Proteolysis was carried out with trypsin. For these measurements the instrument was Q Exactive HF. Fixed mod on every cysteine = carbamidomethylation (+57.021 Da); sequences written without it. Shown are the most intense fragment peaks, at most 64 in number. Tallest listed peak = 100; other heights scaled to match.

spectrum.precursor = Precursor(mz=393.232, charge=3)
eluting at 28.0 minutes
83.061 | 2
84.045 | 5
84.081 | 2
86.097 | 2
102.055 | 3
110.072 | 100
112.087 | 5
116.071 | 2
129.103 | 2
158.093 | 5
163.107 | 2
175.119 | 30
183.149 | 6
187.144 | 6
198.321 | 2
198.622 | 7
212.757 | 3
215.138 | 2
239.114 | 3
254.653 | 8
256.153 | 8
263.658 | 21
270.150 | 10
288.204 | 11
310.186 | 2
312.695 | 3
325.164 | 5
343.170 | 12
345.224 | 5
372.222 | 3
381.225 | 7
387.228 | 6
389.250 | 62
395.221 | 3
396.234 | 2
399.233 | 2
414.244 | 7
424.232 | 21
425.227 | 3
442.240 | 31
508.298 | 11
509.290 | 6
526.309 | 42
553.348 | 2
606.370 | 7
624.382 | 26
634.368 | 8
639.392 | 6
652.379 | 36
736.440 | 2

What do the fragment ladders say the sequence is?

The 3+ precursor ion, m/z 393.232, has neutral mass 1176.674 Da.

Here is the y series, read from the C-terminus and starting from water plus a proton (19.018):
y1 175.119: +156.101 = R
y2 288.204: +113.085 = L/I
y3 389.250: +101.046 = T
y4 526.309: +137.059 = H
y5 639.392: +113.083 = L/I
y6 736.440: +97.048 = P
End of the y ladder to MH+: 441.24 = residues left unassigned

b ladder, starting at 1.007 for a proton, read from the N-terminus:
b ion 343.170: +342.163 = possibly R + W (order not shown)
b ion 442.240: +99.070 = V
b ion 652.379: +210.139 = possibly L/I + P (order not shown)

Result: [gap 342.163]VPLHTLR, incomplete where a mass is shown. L = Leu or Ile.

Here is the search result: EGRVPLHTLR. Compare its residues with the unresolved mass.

EGR weighs 342.165, for the gap of 342.163.
The whole peptide comes to 1176.673 Da, against 1176.674 measured.

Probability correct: 99%
Identified fragments: y1 +R at 175.119; y2 +L at 288.204; y3 +T at 389.250; y4 +H at 526.309; y4++ at 263.658; y5 +L at 639.392; y6 +P at 736.440; b3 +EGR at 343.170; b4 +V at 442.240; b5++ +P at 270.150; b6 +L at 652.379; b7++ +H at 395.221; y1-NH3 at 158.093; y3-NH3 at 372.222; y4-H2O at 508.298; y4-H2O++ at 254.653; b3-H2O at 325.164; b4-H2O at 424.232; b6-H2O at 634.368; a1 at 102.055; a4 at 414.244; a6 at 624.382; prec-H2O+++ at 387.228; int TL-CO at 187.144; int TL at 215.138; int HT at 239.114; immonium E-H2O at 84.045; immonium L/I at 86.097; immonium H at 110.072; immonium R-NH3 at 112.087